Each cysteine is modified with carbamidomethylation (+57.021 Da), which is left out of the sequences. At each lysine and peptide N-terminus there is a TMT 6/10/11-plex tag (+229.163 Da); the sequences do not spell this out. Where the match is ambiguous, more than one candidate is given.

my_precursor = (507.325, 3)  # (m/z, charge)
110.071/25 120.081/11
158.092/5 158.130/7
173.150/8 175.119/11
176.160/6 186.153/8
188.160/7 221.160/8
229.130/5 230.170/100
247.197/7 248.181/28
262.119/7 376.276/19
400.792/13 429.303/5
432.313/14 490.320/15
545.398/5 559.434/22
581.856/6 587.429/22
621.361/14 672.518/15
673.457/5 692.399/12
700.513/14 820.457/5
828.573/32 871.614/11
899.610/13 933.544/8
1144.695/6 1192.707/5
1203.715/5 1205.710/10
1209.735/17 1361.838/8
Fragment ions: whole tag (230.170); b3 (828.573); b1 (587.429); a1 (559.434); y1 (376.276); y2 (490.320); a2 (672.518); y3 (621.361); b2 (700.513); b4 (899.610); y4 (692.399); a4 (871.614); y6 (933.544); b6 (1144.695); y5 (820.457)
Ranking:
  KLQAMNK (99%)
Elemental formula: C59[13C]12H125N14[15N]3O16S; Intensity explained: 57%; Backbone bonds with an ion: 6 of 6; Source protein: Kinesin-like protein KIF21A (KIF21A, Q7Z4S6); Residues: 724-730; Taxon: Homo sapiens; Order not fixed by the main ion series: none

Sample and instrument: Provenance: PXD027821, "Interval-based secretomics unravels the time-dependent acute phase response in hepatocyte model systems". Sample origin: Homo sapiens. The sample: material: secretome (cell culture supernatant). The digestion used trypsin. Note that the instrument was Q Exactive.